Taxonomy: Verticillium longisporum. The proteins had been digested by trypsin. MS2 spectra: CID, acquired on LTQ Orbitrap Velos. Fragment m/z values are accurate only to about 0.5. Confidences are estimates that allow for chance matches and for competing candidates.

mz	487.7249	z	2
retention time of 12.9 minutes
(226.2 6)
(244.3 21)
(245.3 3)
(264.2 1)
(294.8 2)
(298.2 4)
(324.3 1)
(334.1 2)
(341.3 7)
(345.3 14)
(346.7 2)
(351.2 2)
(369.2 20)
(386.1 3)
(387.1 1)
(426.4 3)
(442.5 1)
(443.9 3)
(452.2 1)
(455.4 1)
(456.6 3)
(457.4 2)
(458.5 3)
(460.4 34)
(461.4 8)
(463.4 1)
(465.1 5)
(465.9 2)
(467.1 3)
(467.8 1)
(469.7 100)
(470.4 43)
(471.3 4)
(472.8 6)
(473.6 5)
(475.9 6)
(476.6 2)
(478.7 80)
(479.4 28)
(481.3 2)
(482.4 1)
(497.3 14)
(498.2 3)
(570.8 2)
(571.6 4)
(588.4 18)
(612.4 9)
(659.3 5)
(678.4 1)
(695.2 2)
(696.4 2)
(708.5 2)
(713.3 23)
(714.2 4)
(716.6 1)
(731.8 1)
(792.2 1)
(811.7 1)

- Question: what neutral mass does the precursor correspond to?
  973.435 Da, i.e. (m/z − 1.00728) × 2.

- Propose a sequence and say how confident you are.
  EEGAQDTPK
Confidence in the match: high, 99%
Competing matches: none

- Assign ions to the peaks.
  226.2 is y2-H2O; 244.3 is y2; 294.8 is y5^2; 298.2 is b3-H2O; 345.3 is y3; 369.2 is b4-H2O; 460.4 is y4; 461.4 is y4 iso1; 478.7 is p-H2O^2; 497.3 is b5-H2O; 588.4 is y5; 612.4 is b6-H2O; 713.3 is b7-H2O; 714.2 is b7-H2O iso1

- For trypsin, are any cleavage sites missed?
  Count: 0.